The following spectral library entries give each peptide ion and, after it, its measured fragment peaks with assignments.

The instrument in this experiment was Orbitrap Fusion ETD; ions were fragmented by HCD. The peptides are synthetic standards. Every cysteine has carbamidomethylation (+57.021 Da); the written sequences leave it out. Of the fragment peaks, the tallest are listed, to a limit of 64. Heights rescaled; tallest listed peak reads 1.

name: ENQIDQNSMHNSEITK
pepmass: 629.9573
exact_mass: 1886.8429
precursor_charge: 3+
mzs: [101.0707,102.0548,110.0709,129.0656,129.1021,130.0860,147.1128,178.2203,181.0605,197.1282,199.1802,209.0552,216.0963,226.0821,227.0654,230.1498,242.1496,243.1078,243.1329,244.0922,248.1596,337.1121,354.1382,355.1196,357.1812,361.2457,405.1786,414.7174,422.2024,423.1860,516.2504,523.7488,542.9255,572.2573,580.7714,586.3168,602.2707,621.3063,621.8026,624.6132,636.2894,644.7993,663.3057,685.2994,691.3566,693.8008,694.2993,702.3132,707.8114,744.3297,750.3493,758.8604,759.3514,805.3605,814.3733,814.8739,823.3882,828.4200,833.3734,904.4366,959.4368,1033.4551,1046.4840,1156.4735]
intensities: [0.19,0.07,0.24,0.07,0.50,0.18,0.31,0.12,0.16,0.07,0.10,0.16,0.07,0.60,0.07,0.07,0.06,0.22,0.07,0.39,0.48,0.17,0.54,0.30,0.07,0.18,0.29,0.06,0.17,0.07,0.06,0.07,0.07,0.07,0.22,0.07,0.09,0.17,0.22,0.07,0.44,0.21,0.07,0.08,0.18,0.21,0.25,1.00,0.06,0.06,0.10,0.40,0.46,0.06,0.20,0.23,0.07,0.21,0.06,0.08,0.06,0.18,0.09,0.09]
annotation: ["Q immonium","a1","H immonium",null,"y1-H2O","y1-NH3","y1",null,null,null,null,null,"a2","b2-H2O","b2-NH3","y2-H2O","QI internal","NQ internal","EI internal","b2","y2",null,"b3-H2O","b3-NH3","QID internal","y3",null,"y7^2",null,null,null,"y9^2",null,"y10-NH3^2","y10^2",null,null,null,null,null,"y11-NH3^2","y11^2",null,null,"y6","y12-NH3^2","y12-NH3^2 M+1","y12^2",null,null,"y13-NH3^2","y13^2","y13^2 M+1",null,"y14-NH3^2","y14-NH3^2 M+1",null,"y7",null,null,null,null,"y9",null]
Probability: 0.99

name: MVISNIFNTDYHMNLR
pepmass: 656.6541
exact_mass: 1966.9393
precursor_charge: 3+
mzs: [104.0529,110.0709,120.0807,129.1020,147.1124,158.0997,173.1280,175.1188,178.2208,185.1642,200.1391,201.1228,202.0820,203.1209,213.1592,227.1750,228.1339,231.1158,233.1644,243.1154,262.1169,288.2024,297.1547,299.1723,315.1657,335.6758,344.1977,400.2531,402.2456,412.2545,417.2099,428.2522,462.2329,525.2411,533.2854,545.2712,573.7545,582.2665,607.8127,646.7922,647.2804,670.3450,703.8316,712.3371,760.8526,769.3659,775.3477,803.8668,804.3682,812.8795,818.3678,833.4061,860.4153,860.9133,869.4195,919.4501,948.4319,1049.4817,1146.5146,1163.5256,1292.5830,1293.5433,1294.5725,1310.5935]
intensities: [0.12,0.03,0.11,0.05,0.03,0.21,0.04,0.08,0.02,0.05,0.08,0.07,0.23,1.00,0.02,0.03,0.06,0.51,0.04,0.03,0.04,0.03,0.07,0.04,0.28,0.03,0.05,0.08,0.10,0.03,0.04,0.05,0.03,0.05,0.16,0.03,0.04,0.11,0.03,0.05,0.05,0.17,0.03,0.10,0.03,0.10,0.03,0.05,0.11,0.25,0.03,0.20,0.03,0.07,0.19,0.03,0.15,0.18,0.05,0.28,0.02,0.04,0.03,0.29]
annotation: ["M immonium","H immonium","F immonium",null,null,null,"IS-CO internal","y1",null,"VI-CO internal","NI-CO internal","IS internal","SN internal","a2","VI internal",null,"NI internal","b2",null,null,"FN internal","y2","ISN-H2O internal",null,"ISN internal","y5^2","b3",null,"y3",null,"y6^2","ISNI internal","SNIF internal","y8^2","y4","b5","y9-NH3^2","y9^2",null,"y10-H2O^2","y10-NH3^2","y5","y11-NH3^2","y11^2","y12-NH3^2","y12^2","b13-NH3^2","y13-H2O^2","y13-NH3^2","y13^2",null,"y6","y14-H2O^2","y14-NH3^2","y14^2",null,"y7","y8",null,"y9","y10-H2O",null,null,"y10"]
Probability: 0.99

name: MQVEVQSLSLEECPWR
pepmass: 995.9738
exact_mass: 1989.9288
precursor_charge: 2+
mzs: [101.0709,104.0528,149.0742,175.1184,178.2113,183.1117,201.1221,211.1075,228.1338,229.1178,232.1112,243.0797,260.1058,260.1376,314.1536,328.1885,329.1840,339.1661,340.1497,342.1490,357.1754,359.1742,385.1704,411.2240,425.1837,439.2200,441.2223,442.2159,443.1948,456.2459,458.2505,460.2231,471.1916,476.2576,488.2162,541.2844,542.2619,559.2944,570.2696,571.2637,573.2725,587.2861,590.7698,601.2565,618.2811,630.3074,729.3193,747.3225,802.3708,876.3640,989.4527,1076.4783,1189.5682,1258.5939,1276.5979,1386.6421,1387.6284,1404.6592,1503.7153,1614.7734,1632.7560,1633.7712,1731.8259,1732.8221]
intensities: [0.02,0.18,0.14,0.09,0.09,0.03,0.03,0.03,0.09,0.16,0.03,0.11,1.00,0.02,0.03,0.10,0.02,0.05,0.03,0.02,0.11,0.35,0.02,0.02,0.02,0.03,0.10,0.03,0.02,0.07,0.28,0.07,0.03,0.02,0.30,0.02,0.02,0.03,0.02,0.02,0.03,0.09,0.02,0.03,0.24,0.02,0.02,0.20,0.02,0.24,0.19,0.61,0.21,0.02,0.50,0.07,0.17,0.45,0.21,0.02,0.14,0.16,0.08,0.09]
annotation: ["Q immonium","M immonium",null,"y1",null,"SL-H2O internal","SL internal","VE-H2O internal","QV internal","VE internal","a2","b2-NH3","b2",null,null,"VEV internal","QSL internal","QVE-H2O internal",null,"b3-NH3","QVE internal","b3",null,null,null,null,"y3-NH3",null,null,"QVEV internal","y3","a4","b4-NH3",null,"b4",null,null,"a5",null,null,null,"b5",null,"y4-NH3","y4",null,"y5-H2O","y5","b7","y6","y7","y8","y9","y10-H2O","y10","y11-H2O","y11-NH3","y11","y12",null,"y13","y13 M+1","y14","y14 M+1"]
Probability: 0.99

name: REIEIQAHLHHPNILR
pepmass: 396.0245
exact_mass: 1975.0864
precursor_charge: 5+
mzs: [101.0710,102.0550,110.0713,112.0869,120.0807,129.0659,129.1018,130.0499,157.1087,175.1191,186.1234,197.1283,209.1040,212.1030,215.1383,223.1551,227.1024,235.1054,251.1500,258.1556,269.1236,275.1252,285.1672,286.1504,288.2025,303.1772,306.6947,320.1349,322.1870,325.1880,353.1814,370.1980,371.2395,375.2236,378.1400,379.5525,381.2234,399.2345,401.2863,415.2303,439.9137,440.2434,443.7539,483.6160,498.3010,500.2887,514.9490,515.3305,520.6211,528.2753,542.2852,561.2775,568.8250,570.2781,595.3572,604.3432,612.3820,659.3702,659.8624,668.3727,674.3640,749.4420,811.4209,886.5002]
intensities: [0.07,0.22,0.65,0.06,0.12,0.06,0.06,0.08,0.06,0.15,0.11,0.17,0.10,0.09,0.13,0.07,0.08,0.08,0.17,0.20,0.06,0.08,0.11,0.94,0.07,0.18,0.39,0.09,0.07,0.07,0.07,0.08,0.37,0.19,0.26,0.08,0.08,0.54,0.09,0.07,0.15,0.28,0.12,0.06,0.07,0.18,0.06,0.26,0.17,0.30,0.07,0.09,0.16,0.07,0.06,0.25,1.00,0.07,0.14,0.06,0.08,0.26,0.10,0.20]
annotation: ["Q immonium","E immonium","H immonium","R-NH3 immonium",null,null,null,null,"y1-H2O","y1",null,null,"AH internal","PN internal",null,"HL-CO internal",null,null,"HL internal","a2","b2-NH3","HH internal",null,"b2","y2",null,"y5^2",null,"AHL internal","PNI internal",null,null,"a3","y6^2",null,"y9^3","b3-H2O","b3","y3",null,null,null,"y7^2","y12^3","y4-NH3","a4",null,"y4",null,"b4",null,null,"y9^2",null,"y5-NH3","y10^2","y5","precursor^3","y11-NH3^2","y11^2",null,"y6",null,"y7"]
Probability: 0.99

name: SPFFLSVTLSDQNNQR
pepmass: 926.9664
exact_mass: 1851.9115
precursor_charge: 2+
mzs: [119.4990,120.0807,140.1763,157.0968,175.1189,178.2169,185.0918,217.1330,233.1640,245.1282,261.1588,262.1555,267.1484,295.1436,303.1763,314.1491,330.1806,332.1598,348.1908,364.2012,392.1960,401.1790,416.1984,417.2174,444.1922,451.2322,461.2175,477.2920,479.2280,500.2459,505.2805,531.2674,546.3046,547.2903,548.2497,564.3173,574.3019,592.3118,642.2952,643.3255,646.3546,647.3188,659.3203,661.3339,679.3434,760.4012,774.3446,778.4152,844.3554,861.3778,917.9537,974.4630,1031.4934,1057.5031,1058.4811,1075.5105,1174.5795,1243.6008,1261.6108,1356.6874,1374.6960,1521.7671,1522.7375,1668.8325]
intensities: [0.03,0.33,0.03,0.13,0.07,0.04,0.18,0.09,0.03,0.17,0.03,0.03,0.08,0.07,0.04,0.15,0.03,0.55,0.04,0.04,0.24,0.03,0.03,0.05,0.03,0.27,0.05,0.05,0.44,0.05,0.10,0.06,0.03,0.04,0.04,0.15,0.11,0.26,0.05,0.04,0.02,0.06,0.42,0.13,0.08,0.08,0.17,0.03,0.03,0.53,0.03,0.42,0.04,0.04,0.04,0.97,0.39,0.05,1.00,0.03,0.46,0.19,0.04,0.06]
annotation: [null,"F immonium",null,"a2","y1",null,"b2","PF-CO internal","FL-CO internal","PF internal","FL internal",null,"FF-CO internal","FF internal","y2","b3-H2O","FLS-H2O internal","b3","FLS internal",null,"PFF internal",null,null,"y3",null,"a4","b4-H2O",null,"b4",null,"PFFL internal","y4",null,null,null,"a5","b5-H2O","b5","y5-NH3",null,null,null,"y5","b6-H2O","b6","b7-H2O","y6","b7","y7-NH3","y7","precursor-H2O^2","y8",null,"y9-H2O","y9-NH3","y9","y10","y11-H2O","y11","y12-H2O","y12","y13",null,"y14"]
Probability: 0.99

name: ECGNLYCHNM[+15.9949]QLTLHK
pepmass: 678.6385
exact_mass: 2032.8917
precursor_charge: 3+
mzs: [102.0547,110.0713,129.0658,129.1023,133.0429,136.0756,147.0765,147.1128,172.0715,178.2183,181.0609,210.0875,244.0739,262.0844,266.1607,272.0696,284.1707,290.0800,299.1389,329.0913,397.2558,398.1116,414.2056,415.1387,415.2086,431.2162,432.2178,433.2197,443.1332,444.1219,452.1623,498.3007,537.2950,556.2176,569.2954,611.3836,617.3131,635.6250,640.3061,640.7947,649.3107,669.3278,669.8204,674.2547,690.3285,698.8400,721.8375,730.8412,735.8336,755.3814,787.3850,832.4123,835.8900,840.9141,844.4055,855.4153,864.4042,872.9182,929.3830,930.3881,936.5170,1000.5224,1029.4530,1137.5853]
intensities: [0.13,0.45,0.60,0.19,0.11,0.21,0.19,0.18,0.09,0.11,0.25,0.12,0.32,0.10,0.20,0.64,0.45,0.21,0.18,0.18,0.14,0.43,0.10,0.22,0.12,0.09,0.10,0.14,0.39,0.13,0.20,0.22,0.12,0.50,0.44,0.10,0.20,0.10,0.17,0.17,0.73,0.09,0.12,0.12,0.11,0.27,0.12,1.00,0.14,0.19,0.44,0.21,0.11,0.50,0.22,0.11,0.31,0.91,0.10,0.16,0.11,0.18,0.12,0.10]
annotation: ["a1","H immonium",null,"y1-H2O","C(cam) immonium","Y immonium",null,"y1","GN internal",null,null,null,null,"a2","y2-H2O","b2-H2O","y2","b2",null,"b3-H2O","y3",null,null,null,null,null,null,null,"b4-H2O","b4-NH3",null,"y4","y9-CH4SO^2","b5-H2O","y9^2","y5","y10-CH4SO^2","y15^3","y10-H2O^2","y10-NH3^2","y10^2",null,null,null,null,"y11-CH4SO^2","y11-H2O^2","y11^2",null,"y12-CH4SO^2","y12^2",null,"y13-NH3^2","y14-CH4SO^2","y13^2",null,"y14-NH3^2","y14^2",null,null,"y8-CH4SO","y8",null,"y9"]
Probability: 0.99